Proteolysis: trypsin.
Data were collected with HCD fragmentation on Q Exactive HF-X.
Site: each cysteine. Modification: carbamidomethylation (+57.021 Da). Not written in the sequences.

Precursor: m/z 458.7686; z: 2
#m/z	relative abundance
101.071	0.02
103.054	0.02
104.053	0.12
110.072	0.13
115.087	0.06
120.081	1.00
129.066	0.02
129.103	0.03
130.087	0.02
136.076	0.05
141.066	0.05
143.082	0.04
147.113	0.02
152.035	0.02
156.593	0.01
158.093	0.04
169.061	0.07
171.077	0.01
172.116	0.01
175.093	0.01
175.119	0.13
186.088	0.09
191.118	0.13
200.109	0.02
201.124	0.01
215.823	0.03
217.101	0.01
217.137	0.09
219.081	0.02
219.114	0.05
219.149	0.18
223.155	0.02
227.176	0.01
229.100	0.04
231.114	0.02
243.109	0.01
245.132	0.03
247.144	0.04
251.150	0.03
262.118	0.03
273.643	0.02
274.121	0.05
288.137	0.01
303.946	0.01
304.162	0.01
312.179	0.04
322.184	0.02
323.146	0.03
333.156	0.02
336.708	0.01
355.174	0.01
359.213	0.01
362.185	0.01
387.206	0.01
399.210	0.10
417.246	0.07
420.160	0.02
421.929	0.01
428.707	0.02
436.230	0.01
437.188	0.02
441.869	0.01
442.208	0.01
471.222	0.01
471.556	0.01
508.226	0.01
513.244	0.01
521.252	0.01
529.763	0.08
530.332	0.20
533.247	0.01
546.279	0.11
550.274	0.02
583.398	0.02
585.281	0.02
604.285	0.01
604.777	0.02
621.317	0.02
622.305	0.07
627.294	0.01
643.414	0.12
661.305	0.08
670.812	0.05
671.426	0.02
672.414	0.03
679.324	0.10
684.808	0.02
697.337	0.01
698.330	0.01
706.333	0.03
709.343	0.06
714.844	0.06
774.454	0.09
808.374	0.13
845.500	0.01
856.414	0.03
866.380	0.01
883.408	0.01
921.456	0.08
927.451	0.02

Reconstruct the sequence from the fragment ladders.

The precursor ion at m/z 458.7686 carries charge 2+, so its neutral mass is 915.523 Da.

The y ladder begins at 19.018 (water plus a proton) and is read from the C-terminus:
y1 175.119: +156.101 = R
y2 304.162: +129.043 = E
y3 417.246: +113.084 = L/I
y4 530.332: +113.086 = L/I
y5 643.414: +113.082 = L/I
y6 774.454: +131.040 = M
y7 845.500: +71.046 = A
Step from the last y ion to MH+: 71.03 = A

b fragments, read from the N-terminus, starting with one proton (1.007):
b2 143.082: +142.075 = maybe A + A
b3 274.121: +131.039 = M
b4 387.206: +113.085 = L/I

Peptide: AAMILLER | calculated mass: 915.521 Da. Caveat: nothing in these steps tells L from I.

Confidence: secure
Assignments: 104.053 [Imm-M], 115.087 [a2], 143.082 [b2], 158.093 [y1-NH3], 175.119 [y1], 274.121 [b3], 304.162 [y2], 359.213 [a4], 387.206 [b4], 417.246 [y3], 530.332 [y4], 643.414 [y5], 774.454 [y6], 845.500 [y7]
Likely interfering peptide: GQFNAFSYHFR/3 at m/z 458.55, with 186.088 [b2], 333.156 [b3], 709.343 [y5], 856.414 [y6], 927.451 [y7]